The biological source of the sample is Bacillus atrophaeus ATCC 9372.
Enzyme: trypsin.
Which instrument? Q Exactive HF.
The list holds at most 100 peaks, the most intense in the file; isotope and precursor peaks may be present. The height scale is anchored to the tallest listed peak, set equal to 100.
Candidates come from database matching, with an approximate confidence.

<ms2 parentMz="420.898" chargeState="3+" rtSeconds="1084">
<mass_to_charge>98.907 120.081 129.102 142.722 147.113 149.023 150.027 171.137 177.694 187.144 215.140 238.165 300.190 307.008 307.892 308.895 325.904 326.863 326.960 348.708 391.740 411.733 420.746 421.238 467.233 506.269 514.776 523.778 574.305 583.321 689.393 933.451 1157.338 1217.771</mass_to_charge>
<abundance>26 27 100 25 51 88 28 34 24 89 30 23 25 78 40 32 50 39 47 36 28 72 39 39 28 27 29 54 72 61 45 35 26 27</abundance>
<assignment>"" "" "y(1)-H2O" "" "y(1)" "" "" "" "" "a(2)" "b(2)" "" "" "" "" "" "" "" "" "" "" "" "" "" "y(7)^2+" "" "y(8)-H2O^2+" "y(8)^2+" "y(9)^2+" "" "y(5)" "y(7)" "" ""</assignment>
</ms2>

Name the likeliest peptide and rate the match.
ITIEDKREEK
Confidence: high

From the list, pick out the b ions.
b2.